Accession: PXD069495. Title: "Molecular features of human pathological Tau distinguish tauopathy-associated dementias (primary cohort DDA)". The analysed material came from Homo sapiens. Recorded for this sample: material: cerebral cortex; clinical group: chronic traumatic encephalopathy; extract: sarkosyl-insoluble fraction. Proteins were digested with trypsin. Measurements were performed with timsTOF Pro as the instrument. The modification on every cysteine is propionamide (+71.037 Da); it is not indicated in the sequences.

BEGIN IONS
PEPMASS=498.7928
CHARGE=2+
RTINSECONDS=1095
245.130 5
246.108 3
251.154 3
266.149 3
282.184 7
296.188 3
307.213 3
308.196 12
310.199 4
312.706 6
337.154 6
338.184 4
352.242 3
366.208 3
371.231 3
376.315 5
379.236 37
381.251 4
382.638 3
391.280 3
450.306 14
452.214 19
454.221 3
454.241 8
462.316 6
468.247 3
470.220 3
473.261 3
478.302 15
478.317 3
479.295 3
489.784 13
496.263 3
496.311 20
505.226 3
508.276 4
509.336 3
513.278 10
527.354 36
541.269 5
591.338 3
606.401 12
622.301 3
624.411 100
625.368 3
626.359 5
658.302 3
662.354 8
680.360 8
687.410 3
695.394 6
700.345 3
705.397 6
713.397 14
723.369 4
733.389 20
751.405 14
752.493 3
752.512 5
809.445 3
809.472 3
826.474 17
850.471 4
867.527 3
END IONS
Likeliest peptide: EDKPPLAVK, probability 99%
Modifications: none | Calculated mass: 995.5651 Da | Precursor error: +5.9 ppm | Bonds covered: 7 of 8 | Protein: Plexin-D1 (PLXND1, Q9Y4D7) | Protein positions: 1730-1738 | Species: Homo sapiens | Precursor neutral mass: 995.571 Da
Peak annotations:
527.35: y(5)
624.41: y(6)
312.71: y(6)++
752.51: y(7)
867.53: y(8)
470.22: b(4)
680.36: b(6)
751.41: b(7)
850.47: b(8)
452.21: b(4)-H2O
662.35: b(6)-H2O
733.39: b(7)-H2O
489.78: precursor-H2O++
308.20: internal PPL
379.24: internal PPLA
381.25: internal PLAV
478.30: internal PPLAV